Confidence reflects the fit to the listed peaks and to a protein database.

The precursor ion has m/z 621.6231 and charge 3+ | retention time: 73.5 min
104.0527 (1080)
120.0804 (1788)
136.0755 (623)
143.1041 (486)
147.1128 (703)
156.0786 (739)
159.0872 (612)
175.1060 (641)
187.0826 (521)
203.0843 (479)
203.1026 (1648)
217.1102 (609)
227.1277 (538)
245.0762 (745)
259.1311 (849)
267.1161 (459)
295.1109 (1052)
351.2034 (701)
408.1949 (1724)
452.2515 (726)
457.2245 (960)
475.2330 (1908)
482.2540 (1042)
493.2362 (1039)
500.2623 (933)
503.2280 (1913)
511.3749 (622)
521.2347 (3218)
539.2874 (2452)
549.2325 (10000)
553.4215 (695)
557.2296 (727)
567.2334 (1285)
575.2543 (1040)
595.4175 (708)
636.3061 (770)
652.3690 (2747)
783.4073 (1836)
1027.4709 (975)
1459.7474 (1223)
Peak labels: y1 +K = 147.1128 | y3 +GF = 351.2034 | y4 +T = 452.2515 | y5 +S = 539.2874 | y6 +L = 652.3690 | y7 +M = 783.4073 | y9 +DE = 1027.4709 | b2 +M[+15.9949]F = 295.1109 | b3 +I = 408.1949 | b5 +LD = 636.3061 | a2 = 267.1161 | M immonium = 104.0527 | F immonium = 120.0804
Top hit: M[+15.9949]FILDEADEMLSTGFK, 0.99
Modifications: oxidation on M1
Calculated monoisotopic mass: 1861.8478 Da
Share of listed intensity explained: 32%
Cleavages seen: 10 of 15
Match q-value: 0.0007
Order taken from the database: M1-F2, L4-D5, E6-A7, D8-E9, G14-F15

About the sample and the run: The enzyme used for digestion was trypsin.